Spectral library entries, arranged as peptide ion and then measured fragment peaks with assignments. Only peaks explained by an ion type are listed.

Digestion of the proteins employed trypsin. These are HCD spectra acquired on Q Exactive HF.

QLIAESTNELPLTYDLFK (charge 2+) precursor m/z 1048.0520
[996.539,100%] "y8"
[242.150,39%] "b2"
[1540.798,35%] "y13"
[214.155,31%] "a2"
[338.206,27%] "b3-NH3"
[355.233,27%] "b3"
[1740.860,23%] "y15"
[685.360,22%] "y5"
[590.284,21%] "internal PLTYD"
[224.139,19%] "b2-H2O"
[1109.624,19%] "y9"
[786.409,16%] "y6"
[969.458,14%] "b9-NH3"
[1352.707,14%] "y11"
[409.245,13%] "b4-NH3"
[1453.750,13%] "y12"
[201.087,11%] "internal AE"
[1853.946,11%] "y16"
[1669.846,10%] "y14"
[703.366,10%] "internal PLTYDL"
[294.182,9%] "y2"
[1238.666,9%] "y10"
[147.113,9%] "y1"
[978.514,9%] "y8-H2O"
[538.289,9%] "b5-NH3"
[314.171,8%] "internal IAE"
[185.129,8%] "internal IA"
[522.296,7%] "y4"
[1039.553,7%] "p-NH3++"
[407.268,6%] "y3"
[312.194,5%] "internal PLT"
[426.272,5%] "b4"
Confidence: very strong, 99%

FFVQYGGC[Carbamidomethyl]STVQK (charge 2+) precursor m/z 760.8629
[267.149,100%] "a2"
[120.081,100%] "Imm-F"
[295.144,98%] "b2"
[836.395,68%] "y8"
[999.453,64%] "y9"
[129.102,30%] "y1-H2O"
[228.134,28%] "internal VQ"
[1110.492,27%] "y10-NH3"
[562.321,19%] "y5"
[275.172,16%] "y2"
[1128.514,16%] "y10 isotope"
[779.375,15%] "y7"
[1226.596,14%] "y11"
[375.201,13%] "internal FVQ"
[1127.511,13%] "y10"
[258.145,13%] "y2-NH3"
[147.112,13%] "y1"
[394.212,12%] "b3"
[555.260,11%] "y10-H2O++"
[136.075,11%] "Imm-Y"
[374.240,10%] "y3"
[257.162,10%] "y2-H2O"
[1229.518,9%] "b11-NH3"
[201.124,8%] "internal TV"
Confidence: very strong, 99%

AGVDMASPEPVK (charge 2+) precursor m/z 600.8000
[973.466,100%] "y9"
[343.233,80%] "y3"
[727.397,71%] "y7"
[656.362,57%] "y6"
[569.329,56%] "y5"
[858.440,46%] "y8"
[147.113,22%] "y1"
[129.103,22%] "y1-H2O"
[343.162,20%] "b4"
[228.134,18%] "b3"
[272.124,15%] "internal GVD"
[215.102,15%] "internal VD"
[227.102,13%] "internal PE"
[318.111,10%] "internal DMA"
[129.065,10%] "b2"
[130.086,10%] "y1-NH3"
[638.356,8%] "y6-H2O"
[709.384,7%] "y7-H2O"
[219.079,7%] "internal DM-CO"
[955.454,7%] "y9-H2O"
[454.268,7%] "y4-H2O"
[247.075,7%] "internal DM"
[197.128,7%] "internal PV"
[423.226,6%] "internal PEPV"
[157.097,6%] "internal GV"
[169.133,5%] "internal PV-CO"
[1129.557,5%] "y11"
[185.092,5%] "internal SP"
[167.081,4%] "internal SP-H2O"
[246.184,3%] "y2"
Confidence: very strong, 99%

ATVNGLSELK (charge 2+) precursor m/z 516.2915
[760.417,100%] "y7"
[646.378,51%] "y6"
[859.494,40%] "y8"
[145.097,38%] "a2"
[476.271,32%] "y4"
[173.128,31%] "internal TV-CO"
[173.092,29%] "b2"
[743.393,28%] "y7-NH3"
[260.197,27%] "y2"
[155.081,18%] "b2-H2O"
[147.112,18%] "y1"
[254.150,18%] "b3-H2O"
[130.086,13%] "y1-NH3"
[129.102,12%] "y1-H2O"
[330.166,10%] "internal LSE"
[201.123,10%] "internal TV"
[183.113,9%] "internal TV-H2O"
[589.355,8%] "y5"
[371.230,7%] "y3-H2O"
[214.118,7%] "internal VN"
[389.240,6%] "y3"
[369.175,6%] "b4-NH3"
[271.140,6%] "internal VNG"
Confidence: very strong, 99%